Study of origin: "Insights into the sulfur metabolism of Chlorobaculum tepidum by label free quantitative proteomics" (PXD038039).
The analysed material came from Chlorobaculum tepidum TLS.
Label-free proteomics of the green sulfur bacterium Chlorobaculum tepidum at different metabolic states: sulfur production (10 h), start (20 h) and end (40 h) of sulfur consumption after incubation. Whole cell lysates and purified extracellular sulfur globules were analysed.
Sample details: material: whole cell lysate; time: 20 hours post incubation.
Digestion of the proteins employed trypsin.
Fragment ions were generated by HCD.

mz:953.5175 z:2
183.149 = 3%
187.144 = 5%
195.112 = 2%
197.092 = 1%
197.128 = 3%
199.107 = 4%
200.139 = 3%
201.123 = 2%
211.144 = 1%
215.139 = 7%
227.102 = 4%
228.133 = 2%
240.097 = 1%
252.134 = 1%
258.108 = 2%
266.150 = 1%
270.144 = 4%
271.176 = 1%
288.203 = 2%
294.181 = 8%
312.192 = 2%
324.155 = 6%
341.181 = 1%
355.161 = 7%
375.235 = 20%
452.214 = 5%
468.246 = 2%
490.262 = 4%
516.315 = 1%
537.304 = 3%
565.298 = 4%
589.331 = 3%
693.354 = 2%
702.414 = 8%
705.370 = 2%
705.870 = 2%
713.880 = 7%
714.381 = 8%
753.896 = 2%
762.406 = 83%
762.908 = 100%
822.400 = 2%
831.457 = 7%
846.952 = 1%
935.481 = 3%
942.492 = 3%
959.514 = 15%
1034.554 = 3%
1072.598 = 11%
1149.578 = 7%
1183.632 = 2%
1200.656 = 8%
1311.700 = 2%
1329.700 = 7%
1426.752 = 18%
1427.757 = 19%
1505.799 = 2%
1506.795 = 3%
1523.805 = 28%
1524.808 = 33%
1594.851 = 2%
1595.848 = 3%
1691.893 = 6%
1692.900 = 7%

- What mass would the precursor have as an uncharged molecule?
  The m/z less the proton mass (1.00728), all multiplied by 2, is 1905.020 Da.

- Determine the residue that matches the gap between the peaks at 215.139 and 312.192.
  The spacing comes out at 97.053. That corresponds to proline (P), residue mass 97.053.

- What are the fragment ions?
  y(2) = 288.203 | y(3) = 375.235 | y(4) = 490.262 | y(5) = 589.331 | y(6) = 702.414 | y(7) = 831.457 | y(8) = 959.514 | y(9) = 1072.598 | y(10) = 1200.656 | y(11) = 1329.700 | y(12) = 1426.752 | y(12)²⁺ = 713.880 | y(13) = 1523.805 | y(13)²⁺ = 762.406 | y(14) = 1594.851 | y(15) = 1691.893 | b(2) = 215.139 | b(3) = 312.192 | y(2)-NH3 = 271.176 | y(8)-NH3 = 942.492 | y(10)-NH3 = 1183.632 | y(11)-H2O = 1311.700 | y(12)-NH3²⁺ = 705.370 | y(13)-H2O = 1505.799 | y(13)-NH3²⁺ = 753.896 | b(2)-H2O = 197.128 | b(3)-H2O = 294.181 | a(2) = 187.144 | int PP = 195.112 | int TP = 199.107 | int SL = 201.123 | int PE = 227.102 | int EQ-H2O = 240.097 | int TPA-H2O = 252.134 | int EQ = 258.108 | int PAP = 266.150 | int TPA = 270.144 | int PPE = 324.155 | int PEQ = 355.161 | int PPEQ = 452.214 | int PEQI = 468.246 | int PPEQI = 565.298 | int PPEQIQ = 693.354 | y(12)-NH3²⁺ M+1 = 705.870 | y(12)²⁺ M+1 = 714.381 | y(13)²⁺ M+1 = 762.908 | y(12) M+1 = 1427.757 | y(13)-H2O M+1 = 1506.795 | y(13) M+1 = 1524.808 | y(14) M+1 = 1595.848 | y(15) M+1 = 1692.900

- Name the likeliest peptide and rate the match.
    ITPAPPEQIQELVDSLR (99%)

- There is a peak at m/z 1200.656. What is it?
  That peak, m/z 1200.656, is y(10): the last 10 residues (QIQELVDSLR), charge 1+.

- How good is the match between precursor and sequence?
  Against the calculated m/z of 953.5176, the error is -0.2 ppm.